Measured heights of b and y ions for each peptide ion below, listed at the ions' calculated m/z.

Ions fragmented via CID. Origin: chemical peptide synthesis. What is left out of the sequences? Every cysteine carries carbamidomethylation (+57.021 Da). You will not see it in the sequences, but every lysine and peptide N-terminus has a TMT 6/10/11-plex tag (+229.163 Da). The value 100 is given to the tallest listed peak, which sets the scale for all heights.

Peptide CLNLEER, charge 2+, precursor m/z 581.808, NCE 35
mass 175.119, y 10.0, assignment y1
mass 304.162, y 61.0, assignment y2
mass 390.201, y 9.0, assignment b1
mass 433.204, y 1.0, assignment y3
mass 503.285, y 7.0, assignment b2
mass 546.288, y 3.0, assignment y4
mass 617.328, y 17.0, assignment b3
mass 660.331, y 5.0, assignment y5
mass 730.412, y 23.0, assignment b4
mass 773.415, y 11.0, assignment y6
mass 859.455, y 100.0, assignment b5
mass 988.497, y 27.0, assignment b6

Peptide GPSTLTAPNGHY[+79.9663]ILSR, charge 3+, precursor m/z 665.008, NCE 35
mass 262.151, y 3.0, assignment y2
mass 287.192, y 2.0, assignment b1
mass 366.178, y 4.0, assignment y5^2+
mass 375.235, y 5.0, assignment y3
mass 384.244, y 16.0, assignment b2
mass 434.707, y 11.0, assignment y6^2+
mass 463.218, y 9.0, assignment y7^2+
mass 471.276, y 5.0, assignment b3
mass 488.319, y 7.0, assignment y4
mass 520.240, y 5.0, assignment y8^2+
mass 568.766, y 100.0, assignment y9^2+
mass 572.324, y 28.0, assignment b4
mass 604.285, y 25.0, assignment y10^2+
mass 631.838, y 20.0, assignment b11^2+
mass 654.808, y 9.0, assignment y11^2+
mass 685.408, y 10.0, assignment b5
mass 711.350, y 3.0, assignment y12^2+
mass 731.349, y 11.0, assignment y5
mass 753.353, y 5.0, assignment b12^2+
mass 761.874, y 6.0, assignment y13^2+
mass 786.456, y 19.0, assignment b6
mass 805.390, y 2.0, assignment y14^2+
mass 809.895, y 4.0, assignment b13^2+
mass 853.917, y 2.0, assignment y15^2+
mass 857.493, y 49.0, assignment b7
mass 866.437, y 11.0, assignment b14^2+
mass 868.408, y 5.0, assignment y6
mass 909.953, y 8.0, assignment b15^2+
mass 925.429, y 7.0, assignment y7
mass 954.546, y 3.0, assignment b8
mass 1039.472, y 5.0, assignment y8
mass 1068.589, y 3.0, assignment b9
mass 1125.610, y 3.0, assignment b10
mass 1136.525, y 21.0, assignment y9
mass 1207.562, y 1.0, assignment y10

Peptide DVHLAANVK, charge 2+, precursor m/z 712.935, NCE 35
mass 345.197, y 59.0, assignment b1
mass 376.276, y 39.0, assignment y1
mass 418.745, y 1.0, assignment b6^2+
mass 444.266, y 42.0, assignment b2
mass 475.344, y 21.0, assignment y2
mass 491.306, y 4.0, assignment y7^2+
mass 525.301, y 1.0, assignment b8^2+
mass 540.840, y 7.0, assignment y8^2+
mass 581.324, y 69.0, assignment b3
mass 589.387, y 36.0, assignment y3
mass 660.424, y 57.0, assignment y4
mass 694.409, y 66.0, assignment b4
mass 731.461, y 100.0, assignment y5
mass 765.446, y 42.0, assignment b5
mass 836.483, y 22.0, assignment b6
mass 844.545, y 59.0, assignment y6
mass 950.526, y 19.0, assignment b7
mass 981.604, y 56.0, assignment y7
mass 1049.594, y 24.0, assignment b8
mass 1080.673, y 27.0, assignment y8

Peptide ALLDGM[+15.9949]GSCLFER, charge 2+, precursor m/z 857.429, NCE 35
mass 301.207, y 7.7, assignment b1
mass 414.291, y 7.7, assignment b2
mass 527.375, y 7.7, assignment b3
mass 642.402, y 100.0, assignment b4
mass 1072.455, y 53.9, assignment y9
mass 1187.482, y 7.7, assignment y10

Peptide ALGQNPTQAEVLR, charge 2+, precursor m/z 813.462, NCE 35
mass 288.203, y 3.0, assignment y2
mass 301.207, y 36.0, assignment b1
mass 387.271, y 20.0, assignment y3
mass 414.291, y 34.0, assignment b2
mass 471.313, y 20.0, assignment b3
mass 516.314, y 7.0, assignment y4
mass 587.351, y 16.0, assignment y5
mass 599.371, y 42.0, assignment b4
mass 663.362, y 3.0, assignment y12^2+
mass 713.414, y 100.0, assignment b5
mass 715.410, y 9.0, assignment y6
mass 816.457, y 2.0, assignment y7
mass 911.515, y 13.0, assignment b7
mass 913.510, y 89.0, assignment y8
mass 1027.553, y 45.0, assignment y9
mass 1039.573, y 19.0, assignment b8
mass 1110.610, y 12.0, assignment b9
mass 1155.612, y 15.0, assignment y10
mass 1212.633, y 72.0, assignment y11
mass 1239.653, y 33.0, assignment b10
mass 1325.717, y 47.0, assignment y12
mass 1338.721, y 16.0, assignment b11
mass 1451.806, y 23.0, assignment b12

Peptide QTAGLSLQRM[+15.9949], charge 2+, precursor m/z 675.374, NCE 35
mass 358.229, y 25.0, assignment b1
mass 592.851, y 100.0, assignment b9^2+
mass 700.419, y 25.0, assignment b5
mass 992.519, y 25.0, assignment y9

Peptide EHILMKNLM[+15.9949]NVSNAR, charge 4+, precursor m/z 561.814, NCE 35
mass 175.119, y 2.0, assignment y1
mass 246.156, y 2.0, assignment y2
mass 248.639, y 9.2, assignment b2^2+
mass 305.182, y 15.3, assignment b3^2+
mass 330.675, y 3.1, assignment y6^2+
mass 359.213, y 4.1, assignment b1
mass 360.199, y 6.1, assignment y3
mass 361.724, y 17.3, assignment b4^2+
mass 404.193, y 20.4, assignment y7^2+
mass 427.244, y 4.1, assignment b5^2+
mass 442.265, y 35.7, assignment b7^3+
mass 447.231, y 80.6, assignment y4
mass 460.735, y 5.1, assignment y8^2+
mass 464.592, y 14.3, assignment y10^3+
mass 479.960, y 72.5, assignment b8^3+
mass 496.272, y 33.7, assignment b2
mass 508.273, y 11.2, assignment y11^3+
mass 517.756, y 5.1, assignment y9^2+
mass 528.972, y 53.1, assignment b9^3+
mass 546.299, y 100.0, assignment y5
mass 566.986, y 22.4, assignment b10^3+
mass 583.662, y 10.2, assignment y13^3+
mass 605.873, y 9.2, assignment b6^2+
mass 609.356, y 17.3, assignment b3
mass 629.348, y 7.1, assignment y14^3+
mass 660.342, y 59.2, assignment y6
mass 662.894, y 32.6, assignment b7^2+
mass 667.034, y 6.1, assignment b13^3+
mass 690.713, y 9.2, assignment b14^3+
mass 696.385, y 32.6, assignment y10^2+
mass 719.436, y 13.3, assignment b8^2+
mass 722.440, y 5.1, assignment b4
mass 761.905, y 33.7, assignment y11^2+
mass 792.954, y 12.2, assignment b9^2+
mass 807.378, y 15.3, assignment y7
mass 818.447, y 18.4, assignment y12^2+
mass 849.975, y 5.1, assignment b10^2+
mass 920.462, y 2.0, assignment y8
mass 1034.505, y 1.0, assignment y9
mass 1035.566, y 1.0, assignment b14^2+

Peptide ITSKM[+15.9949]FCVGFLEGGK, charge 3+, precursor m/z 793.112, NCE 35
mass 343.254, y 17.0, assignment b1
mass 376.276, y 19.0, assignment y1
mass 433.297, y 15.0, assignment y2
mass 444.302, y 16.0, assignment b2
mass 490.319, y 94.0, assignment y3
mass 518.317, y 9.0, assignment b5^2+
mass 531.334, y 3.0, assignment b3
mass 591.852, y 8.0, assignment b6^2+
mass 598.321, y 1.0, assignment y9^2+
mass 619.361, y 76.0, assignment y4
mass 671.855, y 3.0, assignment y10^2+
mass 671.867, y 54.0, assignment b7^2+
mass 721.401, y 40.0, assignment b8^2+
mass 732.445, y 74.0, assignment y5
mass 749.912, y 38.0, assignment b9^2+
mass 823.446, y 49.0, assignment b10^2+
mass 879.514, y 69.0, assignment y6
mass 888.592, y 4.0, assignment b4
mass 924.002, y 5.0, assignment y12^2+
mass 936.535, y 74.0, assignment y7
mass 944.509, y 100.0, assignment b12^2+
mass 967.518, y 7.0, assignment y13^2+
mass 973.020, y 18.0, assignment b13^2+
mass 1001.531, y 10.0, assignment b14^2+
mass 1018.042, y 41.0, assignment y14^2+
mass 1035.604, y 21.0, assignment y8
mass 1182.696, y 2.0, assignment b6
mass 1195.634, y 9.0, assignment y9
mass 1342.726, y 6.0, assignment b7
mass 1441.795, y 2.0, assignment b8
mass 1489.738, y 2.0, assignment y11